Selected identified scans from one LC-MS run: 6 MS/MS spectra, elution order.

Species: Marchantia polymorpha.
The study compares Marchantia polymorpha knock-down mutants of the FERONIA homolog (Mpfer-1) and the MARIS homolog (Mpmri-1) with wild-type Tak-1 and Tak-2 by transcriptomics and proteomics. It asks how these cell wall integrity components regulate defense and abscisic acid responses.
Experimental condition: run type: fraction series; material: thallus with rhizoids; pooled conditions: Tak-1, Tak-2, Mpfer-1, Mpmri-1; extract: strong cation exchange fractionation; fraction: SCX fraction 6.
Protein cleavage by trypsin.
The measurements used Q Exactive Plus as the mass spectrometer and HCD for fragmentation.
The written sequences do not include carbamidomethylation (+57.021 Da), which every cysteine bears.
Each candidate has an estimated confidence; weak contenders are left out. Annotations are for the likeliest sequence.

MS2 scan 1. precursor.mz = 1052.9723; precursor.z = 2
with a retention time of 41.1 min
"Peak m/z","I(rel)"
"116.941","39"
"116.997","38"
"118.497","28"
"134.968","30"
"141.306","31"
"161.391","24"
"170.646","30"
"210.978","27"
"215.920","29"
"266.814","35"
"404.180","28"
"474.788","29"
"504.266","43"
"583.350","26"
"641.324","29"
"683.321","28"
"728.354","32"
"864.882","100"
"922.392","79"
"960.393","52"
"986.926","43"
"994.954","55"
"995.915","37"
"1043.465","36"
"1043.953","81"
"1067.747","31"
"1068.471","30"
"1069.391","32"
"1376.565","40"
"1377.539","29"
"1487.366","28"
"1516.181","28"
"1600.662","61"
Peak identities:
| m/z | ion |
|---|---|
| 504.266 | y4 |
| 641.324 | y5 +H |
| 728.354 | y6 +S |
| 994.954 | y17²⁺ |
| 960.393 | b8 |
| 1376.565 | b12 |
| 1600.662 | b14 +SH |
| 864.882 | b15²⁺ +K |
| 922.392 | b16²⁺ +D |
| 986.926 | b17²⁺ +E |
| 1043.465 | parent-H2O²⁺ |
| 1043.953 | parent-NH3²⁺ |
Ranking: {"DREVEESDSSEISHKDEL isolated at M+1": 0.90}
Molecular formula: C84H134N24O39 | Theoretical neutral mass: 2102.9240 Da | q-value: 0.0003 | Residues the ladder does not order: R2-D8, S9-I12

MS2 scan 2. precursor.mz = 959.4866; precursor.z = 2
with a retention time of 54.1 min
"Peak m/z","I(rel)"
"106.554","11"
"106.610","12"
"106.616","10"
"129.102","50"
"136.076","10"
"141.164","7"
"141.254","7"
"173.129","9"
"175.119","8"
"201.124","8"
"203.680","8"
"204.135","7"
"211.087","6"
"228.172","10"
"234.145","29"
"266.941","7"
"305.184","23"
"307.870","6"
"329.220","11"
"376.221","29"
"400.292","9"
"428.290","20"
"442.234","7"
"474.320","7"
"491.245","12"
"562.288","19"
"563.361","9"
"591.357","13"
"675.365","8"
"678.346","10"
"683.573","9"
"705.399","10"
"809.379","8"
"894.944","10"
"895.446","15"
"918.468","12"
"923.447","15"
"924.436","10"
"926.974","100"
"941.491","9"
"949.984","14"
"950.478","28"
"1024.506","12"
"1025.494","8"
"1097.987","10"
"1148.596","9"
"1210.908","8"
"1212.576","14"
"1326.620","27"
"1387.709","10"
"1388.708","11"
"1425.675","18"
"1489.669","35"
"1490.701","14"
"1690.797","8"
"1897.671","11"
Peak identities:
| m/z | ion |
|---|---|
| 234.145 | y2 +SK |
| 305.184 | y3 +A |
| 376.221 | y4 +A |
| 491.245 | y5 +D |
| 562.288 | y6 +A |
| 675.365 | y7 +I |
| 923.447 | y9 +TM[+15.9949] |
| 1024.506 | y10 +T |
| 1212.576 | y12 +ST |
| 1326.620 | y13 +N |
| 1489.669 | y14 +Y |
| 894.944 | y17²⁺ +VTV |
| 228.172 | b2 +KV |
| 329.220 | b3 +T |
| 428.290 | b4 +V |
| 591.357 | b5 +Y |
| 705.399 | b6 +N |
| 678.346 | b12²⁺ |
| 129.102 | y1-H2O |
| 400.292 | a4 |
| 563.361 | a5 |
| 949.984 | parent-H2O²⁺ |
| 950.478 | parent-NH3²⁺ |
| 173.129 | int VT-CO |
| 201.124 | int VT |
| 136.076 | imm(Y) |
| 895.446 | y17²⁺ iso1 |
Ranking: {"KVTVYNSTTTM[+15.9949]IADAASK isolated at M+1": 0.99}
Molecular formula: C81H137N21O30S | Theoretical neutral mass: 1915.9561 Da | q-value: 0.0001 | Residues the ladder does not order: S7-T8, T10-M11, S17-K18

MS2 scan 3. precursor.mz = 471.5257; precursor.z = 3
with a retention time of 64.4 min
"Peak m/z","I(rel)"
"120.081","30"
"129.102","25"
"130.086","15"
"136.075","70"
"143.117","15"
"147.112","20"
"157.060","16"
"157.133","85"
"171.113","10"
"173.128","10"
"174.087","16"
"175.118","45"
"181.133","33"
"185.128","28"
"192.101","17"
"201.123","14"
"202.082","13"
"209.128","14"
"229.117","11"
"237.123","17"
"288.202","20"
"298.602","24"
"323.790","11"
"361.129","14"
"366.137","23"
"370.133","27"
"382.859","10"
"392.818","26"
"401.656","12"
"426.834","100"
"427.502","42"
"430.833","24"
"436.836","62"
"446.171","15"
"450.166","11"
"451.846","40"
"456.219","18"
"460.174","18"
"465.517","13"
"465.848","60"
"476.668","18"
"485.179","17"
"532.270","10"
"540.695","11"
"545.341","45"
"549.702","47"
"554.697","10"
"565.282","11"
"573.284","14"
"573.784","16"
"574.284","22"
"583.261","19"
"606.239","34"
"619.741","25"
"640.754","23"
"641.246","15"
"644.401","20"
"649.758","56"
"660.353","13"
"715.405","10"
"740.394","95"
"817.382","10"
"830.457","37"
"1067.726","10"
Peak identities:
| m/z | ion |
|---|---|
| 175.118 | y1 +R |
| 583.261 | y4 +YNM |
| 817.382 | y6 +YA |
| 549.702 | y8²⁺ +E[+37.9559]N |
| 606.239 | y9²⁺ +L |
| 649.758 | y10²⁺ +S |
| 202.082 | b2 +NS |
| 540.695 | y8-H2O²⁺ |
| 640.754 | y10-H2O²⁺ |
| 641.246 | y10-NH3²⁺ |
| 174.087 | a2 |
| 465.517 | parent-H2O³⁺ |
| 465.848 | parent-NH3³⁺ |
| 136.075 | imm(Y) |
Ranking: {"NSLENYAYNMR with a potassium ion in place of a proton (+37.956 Da); the site is not settled": 0.90}

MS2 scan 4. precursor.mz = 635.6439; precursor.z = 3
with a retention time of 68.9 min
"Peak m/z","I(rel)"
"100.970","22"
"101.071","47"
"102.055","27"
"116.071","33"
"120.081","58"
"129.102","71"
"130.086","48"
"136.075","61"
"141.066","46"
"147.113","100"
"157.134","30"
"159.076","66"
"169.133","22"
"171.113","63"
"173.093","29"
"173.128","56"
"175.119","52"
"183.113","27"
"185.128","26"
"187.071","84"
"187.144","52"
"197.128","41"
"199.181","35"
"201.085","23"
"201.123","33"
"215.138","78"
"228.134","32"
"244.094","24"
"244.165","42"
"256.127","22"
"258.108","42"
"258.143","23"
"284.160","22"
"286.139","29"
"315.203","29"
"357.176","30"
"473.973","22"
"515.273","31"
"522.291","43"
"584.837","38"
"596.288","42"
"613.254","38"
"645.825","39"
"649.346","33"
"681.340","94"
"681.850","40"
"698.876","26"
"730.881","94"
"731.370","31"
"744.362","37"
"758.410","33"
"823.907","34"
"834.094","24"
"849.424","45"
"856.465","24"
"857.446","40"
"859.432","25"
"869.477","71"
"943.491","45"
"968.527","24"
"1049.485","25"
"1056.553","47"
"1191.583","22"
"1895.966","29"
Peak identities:
| m/z | ion |
|---|---|
| 147.113 | y1 +K |
| 649.346 | y5 |
| 849.424 | y7 +AE |
| 1049.485 | y9 +EA |
| 1191.583 | y11 +AA |
| 596.288 | y11²⁺ |
| 645.825 | y12²⁺ +V |
| 681.340 | y13²⁺ +A |
| 730.881 | y14²⁺ +V |
| 823.907 | y16²⁺ +GE |
| 859.432 | y17²⁺ +A |
| 187.071 | b2 +AD |
| 258.108 | b3 +A |
| 129.102 | y1-H2O |
| 130.086 | y1-NH3 |
| 856.465 | y8-CH4SO |
| 698.876 | y14-CH4SO²⁺ |
| 159.076 | a2 |
| 244.094 | int DAG |
| 286.139 | int GEV |
| 357.176 | int AGEV |
| 101.071 | imm(Q) |
| 102.055 | imm(E) |
Ranking: {"ADAGEVAVAAEAAEQAM[+15.9949]RK isolated at M+1": 0.99}
Molecular formula: C77H130N24O30S | Theoretical neutral mass: 1902.9105 Da | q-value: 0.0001 | Residues the ladder does not order: A1-D2, G4-E5, E11-A12, A13-E14, Q15-R18

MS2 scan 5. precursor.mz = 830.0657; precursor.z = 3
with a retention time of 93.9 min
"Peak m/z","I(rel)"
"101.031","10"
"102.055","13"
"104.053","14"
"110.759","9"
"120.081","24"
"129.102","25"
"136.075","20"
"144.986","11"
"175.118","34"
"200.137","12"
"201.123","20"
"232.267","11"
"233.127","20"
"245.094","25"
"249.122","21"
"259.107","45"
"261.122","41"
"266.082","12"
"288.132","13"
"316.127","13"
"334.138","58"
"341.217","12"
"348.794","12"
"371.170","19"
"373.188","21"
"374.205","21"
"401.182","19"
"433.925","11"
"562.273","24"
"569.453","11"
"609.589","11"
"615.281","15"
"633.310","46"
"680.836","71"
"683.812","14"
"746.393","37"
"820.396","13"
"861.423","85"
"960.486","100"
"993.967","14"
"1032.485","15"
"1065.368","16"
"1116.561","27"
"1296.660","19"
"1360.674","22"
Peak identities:
| m/z | ion |
|---|---|
| 175.118 | y1 +R |
| 562.273 | y4 +NCI |
| 633.310 | y5 +A |
| 746.393 | y6 +I |
| 861.423 | y7 +D |
| 960.486 | y8 +V |
| 1360.674 | y12 |
| 680.836 | y12²⁺ |
| 334.138 | b3 +EFG |
| 1296.660 | y12-CH4SO |
| 259.107 | b2-H2O |
| 316.127 | b3-H2O |
| 102.055 | a1 |
| 249.122 | a2 |
| 201.123 | int IS |
| 233.127 | int PY-CO |
| 245.094 | int PM[+15.9949] |
| 261.122 | int PY |
| 374.205 | int PYI |
| 401.182 | int PM[+15.9949]GV |
| 615.281 | int PM[+15.9949]GVVD |
| 104.053 | imm(M) |
| 120.081 | imm(F) |
| 136.075 | imm(Y) |
Ranking: {"EFGMPYISTTPM[+15.9949]GVVDIANCIR isolated at M+1": 0.90}
Molecular formula: C108H171N27O34S3 | Theoretical neutral mass: 2486.1644 Da | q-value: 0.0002 | Residues the ladder does not order: E1-G3, M4-T10, P11-V14, N19-I21

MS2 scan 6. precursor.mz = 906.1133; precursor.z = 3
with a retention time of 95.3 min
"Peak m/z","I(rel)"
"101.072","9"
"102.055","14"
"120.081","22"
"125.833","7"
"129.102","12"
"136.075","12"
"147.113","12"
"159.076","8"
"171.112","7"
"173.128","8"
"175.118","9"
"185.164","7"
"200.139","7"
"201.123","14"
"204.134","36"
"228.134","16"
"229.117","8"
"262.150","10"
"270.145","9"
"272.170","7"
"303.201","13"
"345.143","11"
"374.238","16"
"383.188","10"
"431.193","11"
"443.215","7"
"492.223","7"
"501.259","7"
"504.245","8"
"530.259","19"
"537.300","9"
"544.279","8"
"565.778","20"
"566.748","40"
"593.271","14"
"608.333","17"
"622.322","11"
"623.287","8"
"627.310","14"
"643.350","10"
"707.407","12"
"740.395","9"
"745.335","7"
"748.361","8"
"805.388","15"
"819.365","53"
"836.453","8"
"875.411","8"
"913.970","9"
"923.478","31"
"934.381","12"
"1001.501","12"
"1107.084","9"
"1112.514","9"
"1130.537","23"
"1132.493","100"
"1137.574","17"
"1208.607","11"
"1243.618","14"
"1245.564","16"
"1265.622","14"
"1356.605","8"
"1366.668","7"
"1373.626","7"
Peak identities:
| m/z | ion |
|---|---|
| 147.113 | y1 +K |
| 492.223 | y4 +GQC |
| 593.271 | y5 +T |
| 819.365 | y7 +PE |
| 934.381 | y8 +D |
| 1132.493 | y10 +PT |
| 566.748 | y10²⁺ |
| 1245.564 | y11 +L |
| 623.287 | y11²⁺ |
| 1373.626 | y12 +Q |
| 228.134 | b2 +QV |
| 504.245 | b4 +FE |
| 748.361 | b6 +PF |
| 805.388 | b7 +G |
| 1001.501 | b9 +PV |
| 1130.537 | b10 +E |
| 1243.618 | b11 +L |
| 129.102 | y1-H2O |
| 1356.605 | y12-NH3 |
| 101.072 | a1 |
| 200.139 | a2 |
| 159.076 | int TG |
| 201.123 | int VE-CO |
| 229.117 | int VE |
| 383.188 | int GPVE |
| 431.193 | int EPFG |
| 627.310 | int PFGPVE |
| 102.055 | imm(E) |
| 120.081 | imm(F) |
Ranking: {"QVFEPFGPVELVQLPTDPETGQCK isolated at M+1": 0.95}
Molecular formula: C122H187N29O39S | Theoretical neutral mass: 2714.3262 Da | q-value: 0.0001 | Residues the ladder does not order: Q1-V2, F3-E4, P5-F6, P8-V9, P15-T16, P18-E19, G21-C23